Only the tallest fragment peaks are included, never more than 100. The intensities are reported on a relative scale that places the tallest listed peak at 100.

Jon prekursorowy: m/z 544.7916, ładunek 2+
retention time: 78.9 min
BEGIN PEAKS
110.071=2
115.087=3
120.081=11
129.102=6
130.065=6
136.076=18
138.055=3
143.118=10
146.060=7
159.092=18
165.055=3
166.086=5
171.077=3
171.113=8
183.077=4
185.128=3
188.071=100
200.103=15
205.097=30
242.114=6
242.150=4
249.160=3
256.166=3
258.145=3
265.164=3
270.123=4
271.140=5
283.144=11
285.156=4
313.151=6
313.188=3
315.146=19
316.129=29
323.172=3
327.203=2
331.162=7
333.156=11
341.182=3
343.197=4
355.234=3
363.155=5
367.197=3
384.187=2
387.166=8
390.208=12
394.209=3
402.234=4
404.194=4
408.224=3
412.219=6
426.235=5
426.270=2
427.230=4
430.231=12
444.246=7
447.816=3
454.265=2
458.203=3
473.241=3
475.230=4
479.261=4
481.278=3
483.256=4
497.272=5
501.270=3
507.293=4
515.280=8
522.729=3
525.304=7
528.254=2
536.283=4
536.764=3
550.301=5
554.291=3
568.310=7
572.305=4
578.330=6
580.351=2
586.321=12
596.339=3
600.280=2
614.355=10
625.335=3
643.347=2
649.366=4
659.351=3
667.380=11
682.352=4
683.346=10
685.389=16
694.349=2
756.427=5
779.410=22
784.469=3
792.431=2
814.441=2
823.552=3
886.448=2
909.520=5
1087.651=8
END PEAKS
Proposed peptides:
#1 VASTAIAAAQW (very strong, 99%)
Modified residues: none; Formula: C49H77N13O15; Calculated monoisotopic mass: 1087.5662 Da; Bonds covered: 7 of 10; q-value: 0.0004; Residues whose order the peaks leave open: V1-A2, T4-A5, I6-A7
Ion assignments:
a2	143.118
imm. W	159.092
b2	171.113
y1	205.097
int AIA	256.166
b3	258.145
int AAQ	271.140
y2-H2O	315.146
y2-NH3	316.129
int AIAA	327.203
int ASTA	331.162
y2	333.156
b4-H2O	341.182
y3-NH3	387.166
a5	402.234
y3	404.194
b5-H2O	412.219
b5	430.231
y4-NH3	458.203
y4	475.230
b6-H2O	525.304
prec-NH3 2+	536.283
b7-H2O	596.339
b7	614.355
y6	659.351
b8-H2O	667.380
b8	685.389
b9	756.427

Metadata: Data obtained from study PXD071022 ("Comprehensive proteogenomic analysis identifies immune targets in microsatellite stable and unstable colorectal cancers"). Sampled organism(s): Homo sapiens. The sample: material: primary tumor tissue (colon); clinical group: colorectal adenocarcinoma; extract: HLA class I peptides (W6/32 immunoprecipitation). These peptides were analyzed without prior protease digestion. Which instrument? Orbitrap Ascend.